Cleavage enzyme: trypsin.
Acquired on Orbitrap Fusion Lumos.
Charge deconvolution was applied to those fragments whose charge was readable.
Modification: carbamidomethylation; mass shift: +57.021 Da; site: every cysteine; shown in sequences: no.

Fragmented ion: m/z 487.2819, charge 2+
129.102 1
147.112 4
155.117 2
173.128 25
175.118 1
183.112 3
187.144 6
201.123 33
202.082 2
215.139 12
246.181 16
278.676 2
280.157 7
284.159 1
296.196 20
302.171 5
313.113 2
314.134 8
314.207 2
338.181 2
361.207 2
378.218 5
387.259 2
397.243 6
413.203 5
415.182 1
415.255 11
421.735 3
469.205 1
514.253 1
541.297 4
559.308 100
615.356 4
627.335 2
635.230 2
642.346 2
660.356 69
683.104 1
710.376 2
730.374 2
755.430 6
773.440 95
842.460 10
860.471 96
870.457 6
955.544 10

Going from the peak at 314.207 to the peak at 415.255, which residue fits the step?
A residue mass of 101.048, that of threonine (T), matches the observed gap of 101.048.

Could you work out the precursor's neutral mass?
Take the m/z, subtract 1.00728, multiply what remains by 2, and you get 972.549 Da.

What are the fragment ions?
129.10	y1-H2O+
147.11	y1+
173.13	a2+
183.11	b2-H2O+
187.14	LT-CO internal
201.12	b2+
215.14	LT internal
246.18	y2+
280.16	y5++
284.16	SLT-H2O internal
296.20	b3-H2O+
302.17	SLT internal
314.13	PTD internal
314.21	b3+
361.21	y3+
378.22	y7-H2O++
387.26	a4+
397.24	b4-H2O+
413.20	PTDV internal
415.18	TPTD internal
415.26	b4+
421.74	y8-H2O++
541.30	y5-H2O+
559.31	y5+
642.35	y6-H2O+
660.36	y6+
710.38	b7-H2O+
755.43	y7-H2O+
773.44	y7+
842.46	y8-H2O+
860.47	y8+

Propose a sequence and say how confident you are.
LSLTPTDVK
How sure: 99%

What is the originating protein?
Ataxin-2-like protein (Atxn2l, Q7TQH0), residues 502 to 510.